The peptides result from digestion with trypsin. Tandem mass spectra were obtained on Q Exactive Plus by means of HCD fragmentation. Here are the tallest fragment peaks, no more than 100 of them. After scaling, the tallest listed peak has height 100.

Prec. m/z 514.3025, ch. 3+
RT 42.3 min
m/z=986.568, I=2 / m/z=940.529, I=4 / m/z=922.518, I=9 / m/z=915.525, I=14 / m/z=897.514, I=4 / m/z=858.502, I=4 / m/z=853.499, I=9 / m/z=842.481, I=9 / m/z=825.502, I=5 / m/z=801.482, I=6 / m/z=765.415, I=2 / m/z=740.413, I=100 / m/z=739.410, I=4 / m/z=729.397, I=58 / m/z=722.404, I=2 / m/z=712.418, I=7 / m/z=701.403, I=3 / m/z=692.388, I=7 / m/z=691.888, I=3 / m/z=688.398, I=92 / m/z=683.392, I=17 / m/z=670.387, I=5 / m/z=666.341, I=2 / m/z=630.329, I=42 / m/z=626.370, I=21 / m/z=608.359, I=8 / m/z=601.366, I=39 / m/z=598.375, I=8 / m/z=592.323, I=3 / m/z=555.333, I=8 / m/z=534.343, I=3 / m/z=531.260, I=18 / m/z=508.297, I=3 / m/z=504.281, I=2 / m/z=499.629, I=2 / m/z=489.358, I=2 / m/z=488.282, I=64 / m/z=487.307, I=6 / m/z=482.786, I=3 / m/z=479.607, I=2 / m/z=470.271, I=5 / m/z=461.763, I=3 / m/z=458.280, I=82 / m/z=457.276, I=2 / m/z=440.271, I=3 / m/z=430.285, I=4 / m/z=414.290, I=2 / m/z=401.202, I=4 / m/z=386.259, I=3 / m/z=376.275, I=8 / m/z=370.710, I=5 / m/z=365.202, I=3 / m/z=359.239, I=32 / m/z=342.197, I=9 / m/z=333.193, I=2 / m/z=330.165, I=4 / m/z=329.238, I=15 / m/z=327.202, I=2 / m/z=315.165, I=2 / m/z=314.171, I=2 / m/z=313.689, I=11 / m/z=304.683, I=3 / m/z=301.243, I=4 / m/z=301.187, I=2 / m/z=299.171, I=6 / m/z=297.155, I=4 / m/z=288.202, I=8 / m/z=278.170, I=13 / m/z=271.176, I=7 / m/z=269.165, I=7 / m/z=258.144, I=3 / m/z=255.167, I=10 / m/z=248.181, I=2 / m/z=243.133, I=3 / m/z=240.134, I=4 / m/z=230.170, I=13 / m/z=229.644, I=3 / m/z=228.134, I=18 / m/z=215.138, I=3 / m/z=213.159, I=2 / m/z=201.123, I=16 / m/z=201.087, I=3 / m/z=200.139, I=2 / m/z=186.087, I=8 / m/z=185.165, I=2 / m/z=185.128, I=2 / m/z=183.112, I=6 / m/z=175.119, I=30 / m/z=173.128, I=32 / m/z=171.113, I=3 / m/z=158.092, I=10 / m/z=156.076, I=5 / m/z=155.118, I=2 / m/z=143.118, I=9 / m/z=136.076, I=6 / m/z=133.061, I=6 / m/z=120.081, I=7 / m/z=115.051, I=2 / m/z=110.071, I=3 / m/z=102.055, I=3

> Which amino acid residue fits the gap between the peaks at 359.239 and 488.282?
gap=129.043; residue=glutamate (E); residue mass=129.043

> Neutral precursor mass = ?
The expression (m/z − 1.00728) × 3 evaluates to 1539.886 Da.

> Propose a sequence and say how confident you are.
(tmt)-VEPAGGLSLEALR
Posterior probability: 99%

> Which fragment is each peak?
b6 (740.413), y6 (688.398), b2 (458.280), y4 (488.282), y5 (601.366), y3 (359.239), internal-LS-CO (173.128), y1 (175.119), b4 (626.370), internal-GGL (228.134), b5 (683.392), internal-LS (201.123), b1 (329.238), y9 (915.525), intact tag (230.170), y1-NH3 (158.092), internal-GL-CO (143.118), b7 (853.499), b8-H2O (922.518), internal-AGG (186.087), b3 (555.333), y2 (288.202), a4 (598.375), b4-H2O (608.359), y2-NH3 (271.176), a6 (712.418), internal-AGGL (299.171), y7 (801.482), internal-LS-H2O (183.112), a7 (825.502), y6-H2O (670.387), y4-H2O (470.271), y8 (858.502), b8 (940.529), internal-GLS-H2O (240.134), internal-SLEA (401.202), internal-SLE (330.165), a2 (430.285), a1 (301.243), y9-H2O (897.514), parent-H2O+++ (508.297), internal-LE (243.133), internal-GL (171.113), imm. E (102.055), internal-LE-CO (215.138), internal-GLS (258.144), internal-EA (201.087), b2-H2O (440.271), internal-LEA (314.171), internal-AL (185.128), internal-GGLS (315.165), y5++ (301.187), y10 (986.568), internal-GG (115.051), b6-H2O (722.404)

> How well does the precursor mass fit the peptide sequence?
The calculated m/z is 514.3014, so the error is +2.2 ppm.